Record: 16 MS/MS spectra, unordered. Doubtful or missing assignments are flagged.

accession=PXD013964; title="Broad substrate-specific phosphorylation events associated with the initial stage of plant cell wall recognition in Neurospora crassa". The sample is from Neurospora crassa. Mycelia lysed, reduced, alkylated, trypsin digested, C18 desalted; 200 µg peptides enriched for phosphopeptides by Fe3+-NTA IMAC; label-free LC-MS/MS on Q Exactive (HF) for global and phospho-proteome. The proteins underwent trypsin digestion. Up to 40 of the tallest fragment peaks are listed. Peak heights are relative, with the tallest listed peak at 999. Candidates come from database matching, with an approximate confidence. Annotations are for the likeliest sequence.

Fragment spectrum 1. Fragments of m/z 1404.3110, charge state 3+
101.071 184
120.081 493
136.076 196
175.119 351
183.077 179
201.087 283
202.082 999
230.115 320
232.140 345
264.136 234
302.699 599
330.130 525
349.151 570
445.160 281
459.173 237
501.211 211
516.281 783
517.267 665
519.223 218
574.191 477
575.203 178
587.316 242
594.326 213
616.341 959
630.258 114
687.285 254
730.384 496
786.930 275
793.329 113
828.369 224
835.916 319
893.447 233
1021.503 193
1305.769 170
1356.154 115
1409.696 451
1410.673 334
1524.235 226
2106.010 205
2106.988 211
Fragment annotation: 175.119 -> y1, 232.140 -> y2, 616.341 -> y6, 730.384 -> y7, 893.447 -> y8, 1021.503 -> y9, 2106.010 -> y19, 1524.235 -> y28(2+), 202.082 -> b2, 349.151 -> b3, 519.223 -> b5-H2O, 230.115 -> internal TQ, 594.326 -> internal PPATQV, 101.071 -> imm Q, 120.081 -> imm F, 136.076 -> imm Y
Top hit: SNFSTQYPAS(ph)PPATQVPHNPGGQQQTPYQQYNPSSLGR selected as M+1 (0.60) or SNFSTQY(ph)PASPPATQVPHNPGGQQQTPYQQYNPSSLGR selected as M+1 (0.15)
These differ only in where the modification sits.

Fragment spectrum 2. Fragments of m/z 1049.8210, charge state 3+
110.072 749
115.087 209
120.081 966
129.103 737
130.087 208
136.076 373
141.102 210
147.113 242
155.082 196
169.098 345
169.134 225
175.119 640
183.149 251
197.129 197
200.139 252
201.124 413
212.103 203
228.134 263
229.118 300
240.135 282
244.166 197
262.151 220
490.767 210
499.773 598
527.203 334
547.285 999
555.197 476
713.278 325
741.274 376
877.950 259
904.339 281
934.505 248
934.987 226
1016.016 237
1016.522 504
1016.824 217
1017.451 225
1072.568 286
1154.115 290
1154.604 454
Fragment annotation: 175.119 -> y1, 262.151 -> y2, 547.285 -> y5, 499.773 -> y9(2+), 555.197 -> b5, 741.274 -> b6, 904.339 -> b7, 490.767 -> y9-H2O(2+), 877.950 -> y17-H3PO4(2+), 934.505 -> y18-H3PO4(2+), 1072.568 -> y20-H3PO4(2+), 1154.115 -> y21-H3PO4(2+), 527.203 -> a5, 713.278 -> a6, 201.124 -> internal SL, 110.072 -> imm H, 136.076 -> imm Y
Top hit: MNGDHWYLYITSPTSSLT(ph)PPRTPTSSR selected as M+2 (0.20) or MNGDHWYLYITSPTSSLTPPRT(ph)PTSSR selected as M+2 (0.20) or MNGDHWYLYITS(ph)PTSSLTPPRTPTSSR selected as M+2 (0.20) or MNGDHWYLYITSPTSS(ph)LTPPRTPTSSR selected as M+2 (0.10)
These differ only in where the modification sits.

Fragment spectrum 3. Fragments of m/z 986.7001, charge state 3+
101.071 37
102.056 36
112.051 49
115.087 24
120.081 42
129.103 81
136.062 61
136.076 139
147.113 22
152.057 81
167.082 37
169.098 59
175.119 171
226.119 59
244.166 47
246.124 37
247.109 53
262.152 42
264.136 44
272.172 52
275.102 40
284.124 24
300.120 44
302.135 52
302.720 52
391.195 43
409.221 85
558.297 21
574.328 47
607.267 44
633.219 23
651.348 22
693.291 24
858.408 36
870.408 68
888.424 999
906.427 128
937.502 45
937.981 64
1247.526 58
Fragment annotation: 175.119 -> y1, 262.152 -> y2, 391.195 -> y3, 607.267 -> y5, 1247.526 -> y11, 275.102 -> b2-NH3, 633.219 -> b5-H2O, 101.071 -> a1, 264.136 -> a2, 300.120 -> internal PSD, 102.056 -> imm E, 136.076 -> imm Y
Top hit: QYEDDYPSDLDDSS(ph)PGGYHETDESR selected as M+1 (0.35) or QYEDDYPS(ph)DLDDSSPGGYHETDESR selected as M+1 (0.10) or QYEDDYPSDLDDS(ph)SPGGYHETDESR selected as M+1 (0.10) or QYEDDY(ph)PSDLDDSSPGGYHETDESR selected as M+1 (0.10)
These differ only in where the modification sits.

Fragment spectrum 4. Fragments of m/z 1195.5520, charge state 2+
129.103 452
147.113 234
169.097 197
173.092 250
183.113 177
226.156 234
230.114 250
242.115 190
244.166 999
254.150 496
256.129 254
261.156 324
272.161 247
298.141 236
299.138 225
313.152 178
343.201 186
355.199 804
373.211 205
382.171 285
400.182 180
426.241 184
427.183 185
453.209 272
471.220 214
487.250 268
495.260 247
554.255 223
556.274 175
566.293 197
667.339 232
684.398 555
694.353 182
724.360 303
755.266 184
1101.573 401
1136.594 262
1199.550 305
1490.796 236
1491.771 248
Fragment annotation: 147.113 -> y1, 244.166 -> y2, 373.211 -> y3, 684.398 -> y6, 272.161 -> b3, 343.201 -> b4, 129.103 -> y1-H2O, 226.156 -> y2-H2O, 355.199 -> y3-H2O, 183.113 -> b2-H2O, 254.150 -> b3-H2O, 230.114 -> internal SAA, 256.129 -> internal PSA
Top hit: LSAASTAT(ph)PSAVASATAS(ph)PTLEPK selected as M+1 (0.35) or LSAASTATPSAVAS(ph)ATAS(ph)PTLEPK selected as M+1 (0.10) or LSAASTAT(ph)PS(ph)AVASATASPTLEPK selected as M+1 (0.05) or LSAASTATPS(ph)AVASATAS(ph)PTLEPK selected as M+1 (0.05)
These differ only in where the modification sits.

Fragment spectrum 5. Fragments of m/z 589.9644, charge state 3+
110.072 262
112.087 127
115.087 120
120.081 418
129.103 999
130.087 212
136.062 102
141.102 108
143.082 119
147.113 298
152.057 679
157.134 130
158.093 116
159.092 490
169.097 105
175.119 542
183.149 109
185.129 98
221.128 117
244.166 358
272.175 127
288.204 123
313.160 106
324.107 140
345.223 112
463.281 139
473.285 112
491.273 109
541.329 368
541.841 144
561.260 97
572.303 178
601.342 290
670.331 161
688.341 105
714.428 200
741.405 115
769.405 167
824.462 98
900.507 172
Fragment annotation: 175.119 -> y1, 288.204 -> y2, 345.223 -> y3, 473.285 -> y4, 601.342 -> y5, 714.428 -> y6, 900.507 -> y7, 158.093 -> y1-NH3, 313.160 -> b3-H3PO4, 670.331 -> b6-H3PO4, 769.405 -> b7-H3PO4, 112.087 -> imm R-NH3, 159.092 -> imm W
Top hit: SS(ph)RPPYVWIQQGIR selected as M+1 (0.55) or S(ph)SRPPYVWIQQGIR selected as M+1 (0.45)
These differ only in where the modification sits.

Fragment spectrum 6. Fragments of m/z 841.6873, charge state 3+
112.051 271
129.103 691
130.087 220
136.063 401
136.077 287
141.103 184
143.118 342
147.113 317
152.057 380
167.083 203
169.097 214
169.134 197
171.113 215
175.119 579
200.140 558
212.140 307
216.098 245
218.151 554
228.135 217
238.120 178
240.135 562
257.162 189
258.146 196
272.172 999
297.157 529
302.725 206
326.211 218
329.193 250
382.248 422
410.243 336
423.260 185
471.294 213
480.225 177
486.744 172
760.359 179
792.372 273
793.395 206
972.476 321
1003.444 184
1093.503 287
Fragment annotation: 147.113 -> y1, 218.151 -> y2, 972.476 -> y9, 486.744 -> y9(2+), 171.113 -> b2, 258.146 -> b3, 129.103 -> y1-H2O, 130.087 -> y1-NH3, 200.140 -> y2-H2O, 240.135 -> b3-H2O, 297.157 -> b4-H2O, 410.243 -> b5-H2O, 143.118 -> a2
Top hit: GLSGLSQSNDASVS(ph)S(ph)PAAERDDAK selected as M+1 (0.25) or GLSGLSQSNDAS(ph)VSS(ph)PAAERDDAK selected as M+1 (0.15) or GLSGLSQSNDAS(ph)VS(ph)SPAAERDDAK selected as M+1 (0.05)
These differ only in where the modification sits.

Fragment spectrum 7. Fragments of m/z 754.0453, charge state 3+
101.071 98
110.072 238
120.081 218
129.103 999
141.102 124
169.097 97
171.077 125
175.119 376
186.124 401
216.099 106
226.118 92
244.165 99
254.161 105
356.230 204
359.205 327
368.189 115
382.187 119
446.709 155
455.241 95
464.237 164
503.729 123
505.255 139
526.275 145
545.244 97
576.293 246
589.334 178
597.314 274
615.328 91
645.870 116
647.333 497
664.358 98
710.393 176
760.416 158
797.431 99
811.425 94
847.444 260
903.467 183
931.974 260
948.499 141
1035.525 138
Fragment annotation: 175.119 -> y1, 359.205 -> y3, 356.230 -> b4, 589.334 -> y12-H3PO4(2+), 645.870 -> y13-H3PO4(2+), 710.393 -> y14-H3PO4(2+), 811.425 -> y16-H3PO4(2+), 903.467 -> y18-H3PO4(2+), 931.974 -> y19-H3PO4(2+), 141.102 -> b3-H2O(2+), 226.118 -> internal PAG
Top hit: LGKGPSSDELPAGLASPRS(ph)PSR selected as M+1 (0.55) or LGKGPSSDELPAGLAS(ph)PRSPSR selected as M+1 (0.30)
These differ only in where the modification sits.

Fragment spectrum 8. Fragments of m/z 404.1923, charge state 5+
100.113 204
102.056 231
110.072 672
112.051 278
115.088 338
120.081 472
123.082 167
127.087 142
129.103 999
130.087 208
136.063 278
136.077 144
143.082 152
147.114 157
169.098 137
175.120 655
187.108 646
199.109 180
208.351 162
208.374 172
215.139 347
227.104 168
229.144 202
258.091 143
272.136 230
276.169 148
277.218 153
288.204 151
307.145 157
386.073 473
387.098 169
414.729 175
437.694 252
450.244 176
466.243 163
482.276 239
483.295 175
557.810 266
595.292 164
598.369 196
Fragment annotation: no ion series assigned
Top hit: unassigned

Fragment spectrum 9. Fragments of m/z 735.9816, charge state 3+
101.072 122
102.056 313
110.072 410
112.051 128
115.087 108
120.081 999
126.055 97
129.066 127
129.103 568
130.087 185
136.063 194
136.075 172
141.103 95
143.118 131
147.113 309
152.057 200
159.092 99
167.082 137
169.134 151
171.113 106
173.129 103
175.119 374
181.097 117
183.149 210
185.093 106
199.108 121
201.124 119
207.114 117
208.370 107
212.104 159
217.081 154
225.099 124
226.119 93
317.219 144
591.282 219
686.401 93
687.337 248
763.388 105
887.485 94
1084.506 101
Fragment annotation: no ion series assigned
Top hit: unknown

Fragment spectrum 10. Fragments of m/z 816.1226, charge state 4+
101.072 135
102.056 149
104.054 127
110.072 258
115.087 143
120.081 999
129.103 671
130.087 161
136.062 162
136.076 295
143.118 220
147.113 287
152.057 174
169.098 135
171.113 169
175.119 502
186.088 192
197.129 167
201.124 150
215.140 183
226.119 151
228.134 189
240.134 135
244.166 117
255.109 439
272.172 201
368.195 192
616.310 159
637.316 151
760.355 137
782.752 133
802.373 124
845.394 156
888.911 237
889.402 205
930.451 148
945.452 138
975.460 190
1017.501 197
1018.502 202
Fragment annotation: 175.119 -> y1, 945.452 -> y8, 197.129 -> b2, 975.460 -> b9, 845.394 -> y17-H3PO4(2+), 888.911 -> y18-H3PO4(2+), 101.072 -> imm Q, 104.054 -> imm M, 110.072 -> imm H, 136.076 -> imm Y
Top hit: VPLMYNADALNALSSGS(ph)GGSSSRPQTGYSHR selected as M+1 (0.35)

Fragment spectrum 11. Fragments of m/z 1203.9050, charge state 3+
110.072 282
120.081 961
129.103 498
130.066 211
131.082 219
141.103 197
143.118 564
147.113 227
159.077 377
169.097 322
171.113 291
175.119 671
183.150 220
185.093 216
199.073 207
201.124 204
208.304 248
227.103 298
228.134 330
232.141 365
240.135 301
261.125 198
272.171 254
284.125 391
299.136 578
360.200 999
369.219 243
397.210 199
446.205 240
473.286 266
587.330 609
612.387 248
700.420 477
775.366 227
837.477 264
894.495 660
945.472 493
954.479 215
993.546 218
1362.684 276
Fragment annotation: 175.119 -> y1, 232.141 -> y2, 360.200 -> y4, 473.286 -> y5, 587.330 -> y6, 700.420 -> y7, 837.477 -> y8, 894.495 -> y9, 159.077 -> b2, 1362.684 -> y14-H3PO4, 945.472 -> y19-H3PO4(2+), 299.136 -> b4-H2O, 446.205 -> b5-H2O, 775.366 -> b8-H2O, 131.082 -> a2, 143.118 -> internal AV-CO, 171.113 -> internal AV, 201.124 -> internal SL, 227.103 -> internal PE, 228.134 -> internal LN, 284.125 -> internal PEG, 397.210 -> internal GLPE, 110.072 -> imm H, 120.081 -> imm F
Top hit: SATGFSELEASSLAVGLPEGLMGNS(ph)EVGHLNIGAGR selected as M+2 (0.80)

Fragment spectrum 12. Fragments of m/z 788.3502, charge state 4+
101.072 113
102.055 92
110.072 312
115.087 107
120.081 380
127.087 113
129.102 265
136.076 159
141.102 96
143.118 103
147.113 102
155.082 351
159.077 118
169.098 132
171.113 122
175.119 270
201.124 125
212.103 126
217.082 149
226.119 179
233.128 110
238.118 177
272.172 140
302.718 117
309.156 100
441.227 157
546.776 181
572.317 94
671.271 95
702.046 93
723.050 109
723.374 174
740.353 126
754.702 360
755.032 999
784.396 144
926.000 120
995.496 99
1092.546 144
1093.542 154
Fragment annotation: 175.119 -> y1, 272.172 -> y2, 572.317 -> y5, 784.396 -> y7, 441.227 -> y8(2+), 995.496 -> y10, 1092.546 -> y11, 546.776 -> y11(2+), 212.103 -> internal PGG, 309.156 -> internal PGGP, 101.072 -> imm Q, 110.072 -> imm H, 136.076 -> imm Y, 1093.542 -> y11 iso1
Top hit: GHSSHQSQGSGPLMPASAPY(ph)PGGPPDSNVPR selected as M+1 (0.10) or GHSSHQS(ph)QGSGPLMPASAPYPGGPPDSNVPR selected as M+1 (0.10) or GHSS(ph)HQSQGSGPLMPASAPYPGGPPDSNVPR selected as M+1 (0.10) or GHSSHQSQGSGPLMPAS(ph)APYPGGPPDSNVPR selected as M+1 (0.05)
These differ only in where the modification sits.

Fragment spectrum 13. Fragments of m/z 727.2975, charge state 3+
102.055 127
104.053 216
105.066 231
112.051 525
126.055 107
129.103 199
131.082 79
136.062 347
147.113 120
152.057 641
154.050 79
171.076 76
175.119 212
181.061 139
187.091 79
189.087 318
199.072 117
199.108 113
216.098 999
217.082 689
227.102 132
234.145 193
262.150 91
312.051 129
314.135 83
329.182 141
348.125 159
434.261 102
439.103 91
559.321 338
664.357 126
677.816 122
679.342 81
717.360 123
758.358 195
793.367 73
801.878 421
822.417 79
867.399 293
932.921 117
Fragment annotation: 175.119 -> y1, 262.150 -> y2, 559.321 -> y5, 217.082 -> b2, 348.125 -> b3, 758.358 -> y15-H3PO4(2+), 801.878 -> y16-H3PO4(2+), 867.399 -> y17-H3PO4(2+), 932.921 -> y18-H3PO4(2+), 199.072 -> b2-H2O, 189.087 -> a2, 102.055 -> imm E, 104.053 -> imm M
Top hit: SEMMSGGSNAERSES(ph)PSISR selected as M+1 (0.70) or SEMMSGGSNAERS(ph)ESPSISR selected as M+1 (0.10) or SEMMSGGS(ph)NAERSESPSISR selected as M+1 (0.05)
These differ only in where the modification sits.

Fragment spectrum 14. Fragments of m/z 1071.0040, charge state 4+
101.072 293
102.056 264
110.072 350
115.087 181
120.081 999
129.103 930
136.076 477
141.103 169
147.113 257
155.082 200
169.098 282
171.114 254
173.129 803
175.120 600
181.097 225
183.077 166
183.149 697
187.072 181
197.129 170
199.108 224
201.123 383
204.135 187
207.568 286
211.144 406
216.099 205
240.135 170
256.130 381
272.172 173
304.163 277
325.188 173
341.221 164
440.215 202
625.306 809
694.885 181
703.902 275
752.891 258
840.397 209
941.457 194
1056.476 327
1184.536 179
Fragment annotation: 175.120 -> y1, 304.163 -> y2, 625.306 -> y5, 840.397 -> y7, 1056.476 -> y9, 1184.536 -> y10, 256.130 -> b3, 325.188 -> internal PLN, 440.215 -> internal PLND, 101.072 -> imm Q, 102.056 -> imm E, 110.072 -> imm H, 136.076 -> imm Y
Top hit: TGPLNDT(ph)PTAPLGHHYGQSSSSIPIISASQQSESQPSHER selected as M+2 (0.25) or TGPLNDTPTAPLGHHYGQSSSS(ph)IPIISASQQSESQPSHER selected as M+2 (0.05) or TGPLNDTPTAPLGHHYGQSSSSIPIIS(ph)ASQQSESQPSHER selected as M+2 (0.05)
These differ only in where the modification sits.

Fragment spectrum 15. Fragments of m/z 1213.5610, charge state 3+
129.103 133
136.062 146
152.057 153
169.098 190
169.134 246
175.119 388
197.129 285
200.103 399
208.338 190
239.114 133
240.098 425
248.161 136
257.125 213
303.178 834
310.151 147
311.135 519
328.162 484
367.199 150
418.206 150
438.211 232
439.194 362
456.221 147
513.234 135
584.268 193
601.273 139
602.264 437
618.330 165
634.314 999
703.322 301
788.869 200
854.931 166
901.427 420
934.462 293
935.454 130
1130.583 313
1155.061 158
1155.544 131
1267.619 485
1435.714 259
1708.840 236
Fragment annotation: 248.161 -> y2, 703.322 -> y6, 901.427 -> y8, 1267.619 -> y12, 634.314 -> y12(2+), 1435.714 -> y14, 129.103 -> y1-H2O, 513.234 -> b6-H2O, 584.268 -> b7-H2O, 367.199 -> internal APPT
Top hit: SLGDASAPATS(ph)PTPDSGSPVIAAAPAPPTAPTPNDETK selected as M+2 (0.20) or SLGDAS(ph)APATSPTPDSGSPVIAAAPAPPTAPTPNDETK selected as M+2 (0.15) or S(ph)LGDASAPATSPTPDSGSPVIAAAPAPPTAPTPNDETK selected as M+2 (0.05) or SLGDASAPATSPT(ph)PDSGSPVIAAAPAPPTAPTPNDETK selected as M+2 (0.05)
These differ only in where the modification sits.

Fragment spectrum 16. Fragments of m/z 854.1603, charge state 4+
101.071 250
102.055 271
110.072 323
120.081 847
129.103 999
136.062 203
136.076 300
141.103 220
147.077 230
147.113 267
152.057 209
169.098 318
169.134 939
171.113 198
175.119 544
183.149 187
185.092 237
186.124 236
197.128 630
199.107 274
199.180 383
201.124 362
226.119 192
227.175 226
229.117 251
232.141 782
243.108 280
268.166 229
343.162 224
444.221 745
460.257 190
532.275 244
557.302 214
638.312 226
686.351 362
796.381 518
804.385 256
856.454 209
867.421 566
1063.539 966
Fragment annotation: 175.119 -> y1, 638.312 -> y6, 796.381 -> y8, 867.421 -> y9, 1063.539 -> y11, 532.275 -> y11(2+), 227.175 -> b2, 199.180 -> a2, 268.166 -> internal PVA, 343.162 -> internal DIN, 101.071 -> imm Q, 102.055 -> imm E
Top hit: IINQAAEAEVKS(ph)DSEIDINDIPVAGTSTTSSR selected as M+2 (0.30) or IINQAAEAEVKSDS(ph)EIDINDIPVAGTSTTSSR selected as M+2 (0.25)
These differ only in where the modification sits.